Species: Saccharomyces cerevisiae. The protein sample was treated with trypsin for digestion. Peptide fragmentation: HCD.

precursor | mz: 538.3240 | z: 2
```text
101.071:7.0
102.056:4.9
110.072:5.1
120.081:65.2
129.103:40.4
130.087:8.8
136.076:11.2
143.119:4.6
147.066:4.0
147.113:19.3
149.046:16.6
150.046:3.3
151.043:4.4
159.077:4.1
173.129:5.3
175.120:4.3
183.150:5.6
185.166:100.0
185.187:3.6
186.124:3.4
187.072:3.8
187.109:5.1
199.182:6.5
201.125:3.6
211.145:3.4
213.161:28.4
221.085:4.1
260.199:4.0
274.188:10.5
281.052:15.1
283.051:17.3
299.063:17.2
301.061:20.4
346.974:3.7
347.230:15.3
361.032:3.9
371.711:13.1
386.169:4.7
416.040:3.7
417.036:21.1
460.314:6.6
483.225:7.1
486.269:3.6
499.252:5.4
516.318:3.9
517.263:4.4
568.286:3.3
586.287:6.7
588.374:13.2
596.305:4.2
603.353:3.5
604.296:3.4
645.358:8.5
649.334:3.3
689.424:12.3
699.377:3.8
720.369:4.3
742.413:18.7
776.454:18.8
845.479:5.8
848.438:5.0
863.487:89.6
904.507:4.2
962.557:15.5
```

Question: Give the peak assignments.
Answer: [(147.113, "y1 +K"), (260.199, "y2 +L"), (347.230, "y3 +S"), (460.314, "y4 +L"), (588.374, "y6 +GA"), (689.424, "y7 +T"), (776.454, "y8 +S"), (863.487, "y9 +S"), (962.557, "y10 +V"), (213.161, "b2 +IV"), (129.103, "y1-H2O"), (130.087, "y1-NH3"), (845.479, "y9-H2O"), (185.166, "a2"), (159.077, "internal-TG"), (173.129, "internal-LS-CO"), (187.109, "internal-VS"), (201.125, "internal-LS")]

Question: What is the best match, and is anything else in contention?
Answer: IVSSTGALSLK
Assignment confidence: secure, 99%
Lower-ranked matches: none

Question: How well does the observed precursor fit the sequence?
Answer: The calculated m/z equals 538.3215; accordingly, the error equals +4.6 ppm.